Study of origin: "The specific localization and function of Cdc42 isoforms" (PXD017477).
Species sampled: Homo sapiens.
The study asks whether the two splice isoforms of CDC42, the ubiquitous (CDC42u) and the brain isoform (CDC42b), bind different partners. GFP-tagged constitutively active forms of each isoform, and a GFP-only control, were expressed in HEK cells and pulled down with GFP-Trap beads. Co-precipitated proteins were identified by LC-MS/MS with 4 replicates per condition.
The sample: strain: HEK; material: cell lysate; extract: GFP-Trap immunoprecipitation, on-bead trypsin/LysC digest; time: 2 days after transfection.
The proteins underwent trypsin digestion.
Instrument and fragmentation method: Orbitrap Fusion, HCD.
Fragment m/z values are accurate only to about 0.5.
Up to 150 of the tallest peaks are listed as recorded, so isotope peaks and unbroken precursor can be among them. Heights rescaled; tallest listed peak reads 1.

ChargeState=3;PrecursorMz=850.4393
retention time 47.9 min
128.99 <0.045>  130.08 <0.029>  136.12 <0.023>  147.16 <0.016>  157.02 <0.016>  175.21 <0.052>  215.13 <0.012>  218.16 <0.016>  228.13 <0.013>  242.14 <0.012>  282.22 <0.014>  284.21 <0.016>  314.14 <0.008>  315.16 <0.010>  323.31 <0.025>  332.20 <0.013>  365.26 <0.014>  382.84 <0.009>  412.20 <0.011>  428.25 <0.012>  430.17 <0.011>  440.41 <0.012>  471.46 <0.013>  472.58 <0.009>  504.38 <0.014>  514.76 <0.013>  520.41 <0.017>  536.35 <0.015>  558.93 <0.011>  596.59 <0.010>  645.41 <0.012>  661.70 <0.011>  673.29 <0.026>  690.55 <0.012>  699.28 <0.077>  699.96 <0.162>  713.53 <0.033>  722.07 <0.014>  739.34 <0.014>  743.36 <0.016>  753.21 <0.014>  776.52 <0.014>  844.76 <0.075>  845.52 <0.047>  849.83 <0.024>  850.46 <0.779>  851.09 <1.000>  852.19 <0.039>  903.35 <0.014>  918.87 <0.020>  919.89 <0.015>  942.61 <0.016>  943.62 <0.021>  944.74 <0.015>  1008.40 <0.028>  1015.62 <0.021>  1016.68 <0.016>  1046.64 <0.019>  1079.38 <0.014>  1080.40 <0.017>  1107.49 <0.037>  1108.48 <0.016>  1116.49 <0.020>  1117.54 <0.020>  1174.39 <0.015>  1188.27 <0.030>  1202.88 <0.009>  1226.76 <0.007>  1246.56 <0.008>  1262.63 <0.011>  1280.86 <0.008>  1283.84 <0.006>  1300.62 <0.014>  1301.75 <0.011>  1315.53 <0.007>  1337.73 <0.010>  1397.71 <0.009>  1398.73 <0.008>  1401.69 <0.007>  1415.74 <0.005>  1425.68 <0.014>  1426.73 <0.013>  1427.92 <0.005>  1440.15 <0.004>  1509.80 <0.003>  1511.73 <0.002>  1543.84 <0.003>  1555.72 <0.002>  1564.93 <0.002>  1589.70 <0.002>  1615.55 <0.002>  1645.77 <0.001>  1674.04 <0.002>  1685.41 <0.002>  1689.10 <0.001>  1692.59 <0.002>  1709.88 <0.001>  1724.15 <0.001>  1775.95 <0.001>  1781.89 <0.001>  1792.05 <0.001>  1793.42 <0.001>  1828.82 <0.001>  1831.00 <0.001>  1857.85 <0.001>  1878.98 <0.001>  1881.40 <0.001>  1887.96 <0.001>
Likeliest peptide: RAYETMAGAGVPFSANGRPLASGIR
Certainty: fairly confident, 90%
Modifications: none; Chemical formula: C110H177N35O33S; Theoretical neutral mass: 2548.2969 Da; Mass error: -0.3 ppm; Backbone bonds with an ion: 11 of 24; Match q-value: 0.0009; Protein: Metastasis-associated protein MTA2 (MTA2, O94776); Order not shown by the fragments: R1-A2, T5-A7, G8-G10, F13-A15, N16-R18, L20-I24
Peaks accounted for:
y1: 175.21
y7: 713.53
y13++: 673.29
y14++: 722.07
y15+++: 514.76
y22++: 1080.40
b2: 228.13
b4: 520.41
b7++: 412.20
b10: 1008.40
b11: 1107.49
b15: 1509.80
b18++: 918.87
b19+++: 645.41
y1-H2O: 157.02
y14-NH3: 1425.68
a1: 128.99
p-H2O+++: 844.76
imm. Y: 136.12
b11 iso1: 1108.48
y14-NH3 iso1: 1426.73